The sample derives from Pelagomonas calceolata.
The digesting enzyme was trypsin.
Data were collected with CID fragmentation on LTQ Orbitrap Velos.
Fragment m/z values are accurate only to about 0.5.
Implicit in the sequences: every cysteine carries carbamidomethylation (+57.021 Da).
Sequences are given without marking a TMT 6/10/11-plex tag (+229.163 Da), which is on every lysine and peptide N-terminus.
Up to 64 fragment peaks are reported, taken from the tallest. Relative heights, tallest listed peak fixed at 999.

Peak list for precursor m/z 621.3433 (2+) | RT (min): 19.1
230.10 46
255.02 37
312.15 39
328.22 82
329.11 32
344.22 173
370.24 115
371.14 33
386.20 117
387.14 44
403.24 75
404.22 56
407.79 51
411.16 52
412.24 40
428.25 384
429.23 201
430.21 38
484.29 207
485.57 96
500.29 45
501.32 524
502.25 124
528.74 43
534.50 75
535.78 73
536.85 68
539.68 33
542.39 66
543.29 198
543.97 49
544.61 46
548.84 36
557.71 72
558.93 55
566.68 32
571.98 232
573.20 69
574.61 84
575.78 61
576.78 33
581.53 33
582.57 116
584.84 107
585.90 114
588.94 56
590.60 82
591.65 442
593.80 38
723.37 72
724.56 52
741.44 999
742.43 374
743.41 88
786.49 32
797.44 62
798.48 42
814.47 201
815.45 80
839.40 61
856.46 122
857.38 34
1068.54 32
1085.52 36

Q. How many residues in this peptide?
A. 9 residues in total.

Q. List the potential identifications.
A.
#1 RDPSEVGPR - near certain

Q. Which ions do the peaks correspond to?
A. 312.15 = y3-NH3 | 386.20 = b1 | 387.14 = b1 iso1 | 411.16 = y4-NH3 | 428.25 = y4 | 484.29 = b2-NH3 | 501.32 = b2 | 502.25 = b2 iso1 | 723.37 = y7-H2O | 741.44 = y7 | 742.43 = y7 iso1 | 786.49 = a5 | 797.44 = b5-NH3 | 814.47 = b5 | 815.45 = b5 iso1 | 839.40 = y8-NH3 | 856.46 = y8 | 857.38 = y8 iso1

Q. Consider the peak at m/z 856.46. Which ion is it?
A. What appears at m/z 856.46 is y8, namely the last 8 residues (DPSEVGPR), charge 1+.

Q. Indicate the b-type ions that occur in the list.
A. b1, b2 and b5.